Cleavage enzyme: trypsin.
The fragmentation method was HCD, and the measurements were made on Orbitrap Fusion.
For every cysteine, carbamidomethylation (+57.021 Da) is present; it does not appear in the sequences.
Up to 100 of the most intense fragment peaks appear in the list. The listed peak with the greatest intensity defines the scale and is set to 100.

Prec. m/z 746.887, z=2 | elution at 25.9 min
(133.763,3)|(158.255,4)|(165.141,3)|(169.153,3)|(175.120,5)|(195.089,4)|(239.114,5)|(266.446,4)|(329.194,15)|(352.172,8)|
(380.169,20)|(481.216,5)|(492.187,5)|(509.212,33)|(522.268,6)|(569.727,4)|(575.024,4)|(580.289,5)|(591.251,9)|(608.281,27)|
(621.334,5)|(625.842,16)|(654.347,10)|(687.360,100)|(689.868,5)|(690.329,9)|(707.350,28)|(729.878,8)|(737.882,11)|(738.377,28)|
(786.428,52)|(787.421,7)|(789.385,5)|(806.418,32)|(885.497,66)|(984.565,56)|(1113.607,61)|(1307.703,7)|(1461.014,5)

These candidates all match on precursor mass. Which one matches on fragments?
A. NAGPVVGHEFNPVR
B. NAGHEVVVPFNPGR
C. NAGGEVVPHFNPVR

Option B: NAGHEVVVPFNPGR. Matched b and y fragment ions: 5 for A, 15 for B and 5 for C.

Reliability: 99%
Fragment ions:
y1	175.12
internal GH	195.09
y3	329.19
a4	352.17
b4	380.17
a5	481.22
b5-NH3	492.19
b5	509.21
a6	580.29
b6-NH3	591.25
b6	608.28
y11++	625.84
y12++	654.35
y6	687.36
y13++	689.87
b7-NH3	690.33
b7	707.35
parent-H2O++	737.88
parent-NH3++	738.38
y7	786.43
b8-NH3	789.39
b8	806.42
y8	885.50
y9	984.57
y10	1113.61